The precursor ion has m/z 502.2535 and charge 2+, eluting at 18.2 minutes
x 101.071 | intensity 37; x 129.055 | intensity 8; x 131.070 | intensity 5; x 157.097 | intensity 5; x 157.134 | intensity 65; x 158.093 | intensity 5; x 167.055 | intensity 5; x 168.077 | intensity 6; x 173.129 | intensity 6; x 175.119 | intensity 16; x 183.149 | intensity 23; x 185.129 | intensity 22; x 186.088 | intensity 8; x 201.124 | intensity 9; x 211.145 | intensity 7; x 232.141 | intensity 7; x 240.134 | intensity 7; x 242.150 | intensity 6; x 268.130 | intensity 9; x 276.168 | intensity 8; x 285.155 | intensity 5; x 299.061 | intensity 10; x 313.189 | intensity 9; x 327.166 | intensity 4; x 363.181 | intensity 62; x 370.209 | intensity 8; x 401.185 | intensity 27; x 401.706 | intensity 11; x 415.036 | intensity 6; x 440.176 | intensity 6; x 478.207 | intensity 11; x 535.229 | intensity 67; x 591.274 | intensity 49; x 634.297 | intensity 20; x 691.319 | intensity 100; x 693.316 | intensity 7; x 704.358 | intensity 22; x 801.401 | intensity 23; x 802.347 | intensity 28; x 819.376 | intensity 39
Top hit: ALQGVGDMGR [0.99]
Mods: none
Calculated monoisotopic mass: 1002.4917 Da
Backbone bonds with an ion: 8 of 9
From protein: Serum amyloid A-4 protein (SAA4, P35542)
Species: Homo sapiens
Neutral mass: 1002.492 Da
Residues the ladder does not order: A1-L2
Labelled peaks:
- 175.119: y1 +R
- 232.141: y2 +G
- 363.181: y3 +M
- 478.207: y4 +D
- 535.229: y5 +G
- 634.297: y6 +V
- 691.319: y7 +G
- 819.376: y8 +Q
- 185.129: b2 +AL
- 313.189: b3 +Q
- 370.209: b4 +G
- 158.093: y1-NH3
- 802.347: y8-NH3
- 401.185: y8-H2O++
- 157.134: a2
- 157.097: int. GV
- 186.088: int. QG
- 242.150: int. LQ
- 285.155: int. QGV
- 101.071: imm. Q

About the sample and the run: Sample origin: Homo sapiens. Recorded for this sample: material: high density lipoprotein (HDL) particles; clinical group: healthy control; fraction: SCX salt step 2 mM; method: 2D SCX/RP LC-MS/MS, Q Exactive. Fragmentation method: HCD.